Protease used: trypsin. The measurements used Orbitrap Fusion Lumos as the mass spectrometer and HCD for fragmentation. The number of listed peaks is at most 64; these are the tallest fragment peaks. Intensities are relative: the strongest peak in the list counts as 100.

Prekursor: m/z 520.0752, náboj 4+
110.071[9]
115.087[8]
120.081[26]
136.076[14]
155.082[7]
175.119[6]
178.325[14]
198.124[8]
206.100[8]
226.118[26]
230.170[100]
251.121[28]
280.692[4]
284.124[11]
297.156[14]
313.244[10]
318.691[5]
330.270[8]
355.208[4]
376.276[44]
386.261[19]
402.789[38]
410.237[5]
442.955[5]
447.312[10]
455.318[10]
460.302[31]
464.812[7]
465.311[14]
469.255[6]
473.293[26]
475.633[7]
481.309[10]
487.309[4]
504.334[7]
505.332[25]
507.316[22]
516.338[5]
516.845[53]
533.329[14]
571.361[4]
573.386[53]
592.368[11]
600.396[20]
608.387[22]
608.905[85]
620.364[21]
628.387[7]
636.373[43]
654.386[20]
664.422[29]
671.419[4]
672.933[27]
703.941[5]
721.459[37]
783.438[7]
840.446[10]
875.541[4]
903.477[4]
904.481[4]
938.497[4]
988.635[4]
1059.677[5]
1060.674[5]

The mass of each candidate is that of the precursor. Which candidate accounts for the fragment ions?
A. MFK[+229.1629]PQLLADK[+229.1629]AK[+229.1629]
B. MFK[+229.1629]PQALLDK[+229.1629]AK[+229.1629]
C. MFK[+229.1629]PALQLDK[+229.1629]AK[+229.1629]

The answer is B, MFK[+229.1629]PQALLDK[+229.1629]AK[+229.1629]. b and y ion matches: 11 for A, 13 for B and 11 for C.

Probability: 0.99
Peak identities:
mz,ion
230.170,tag ion
608.905,y7^2+
516.845,y5^2+
573.386,y6^2+
376.276,y1
636.373,b3
402.789,y3^2+
721.459,y9^2+
460.302,y4^2+
664.422,y8-NH3^2+
251.121,a2
672.933,y8^2+
120.081,imm. F
226.118,internal PQ
473.293,internal DK[+229.1629]
505.332,internal FK[+229.1629]
600.396,y10^3+
297.156,internal PQA
455.318,internal K[+229.1629]P
447.312,y2
481.309,y9^3+
198.124,internal PQ-CO
318.691,b3^2+
410.237,internal PQAL